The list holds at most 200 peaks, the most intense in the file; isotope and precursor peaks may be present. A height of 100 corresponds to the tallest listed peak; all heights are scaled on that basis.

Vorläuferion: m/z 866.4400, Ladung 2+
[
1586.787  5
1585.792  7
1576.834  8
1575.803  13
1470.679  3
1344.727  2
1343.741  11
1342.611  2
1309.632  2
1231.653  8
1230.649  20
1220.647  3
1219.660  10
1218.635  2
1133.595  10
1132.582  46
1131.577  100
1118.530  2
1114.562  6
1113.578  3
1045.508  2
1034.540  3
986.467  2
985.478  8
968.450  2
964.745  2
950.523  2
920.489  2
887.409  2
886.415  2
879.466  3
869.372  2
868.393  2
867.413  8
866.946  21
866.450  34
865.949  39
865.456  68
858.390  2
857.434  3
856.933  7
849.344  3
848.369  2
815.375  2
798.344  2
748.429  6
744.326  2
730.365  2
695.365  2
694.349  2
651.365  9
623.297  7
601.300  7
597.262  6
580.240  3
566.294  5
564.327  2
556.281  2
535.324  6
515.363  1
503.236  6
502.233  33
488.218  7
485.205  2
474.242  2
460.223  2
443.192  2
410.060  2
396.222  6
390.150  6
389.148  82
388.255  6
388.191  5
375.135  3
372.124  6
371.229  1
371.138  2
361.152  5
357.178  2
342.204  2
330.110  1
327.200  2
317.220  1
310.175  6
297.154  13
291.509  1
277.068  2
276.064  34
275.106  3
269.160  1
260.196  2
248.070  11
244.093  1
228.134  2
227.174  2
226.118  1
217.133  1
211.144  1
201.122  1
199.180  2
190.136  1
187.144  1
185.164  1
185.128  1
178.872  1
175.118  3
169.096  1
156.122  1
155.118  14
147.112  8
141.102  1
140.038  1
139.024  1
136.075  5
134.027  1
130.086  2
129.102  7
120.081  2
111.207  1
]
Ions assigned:
mz,ion
147.112,y1 +K
317.220,y3 +AV
388.255,y4 +A
535.324,y5 +F
748.429,y7 +NV
920.489,y9 +GD
1034.540,y10 +N
1131.577,y11 +P
566.294,y11^2
1230.649,y12 +V
1343.741,y13 +I
276.064,b2 +N[Deamidated]C[Carbamidomethyl]
389.148,b3 +I
502.233,b4 +I
601.300,b5 +V
129.102,y1-18
130.086,y1-17
371.229,y4-17
1113.578,y11-18
1114.562,y11-17
371.138,b3-18
372.124,b3-17
485.205,b4-17
248.070,a2
361.152,a3
199.180,int(II-28)
227.174,int(II)
597.262,int(PNGDNV)
120.081,imm F
277.068,b2+i
390.150,b3+i
503.236,b4+i
1132.582,y11+i
1133.595,y11+2i
1231.653,y12+i
Potential peptides:
1. N[Deamidated]C[Carbamidomethyl]IIVPNGDNVFAAVK | confident, 99%
Mods: deamidation on N1 and carbamidomethylation on C2
Elemental formula: C76H122N20O24S
Precursor mass error: -0.4 ppm
Share of listed intensity explained: 52%
Measured neutral mass: 1730.865 Da
Stretches of unproven order: N1-C2, G8-D9, N10-V11, A14-V15

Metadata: This one is from Homo sapiens. The enzyme used for digestion was trypsin. Fragment ions were generated by HCD.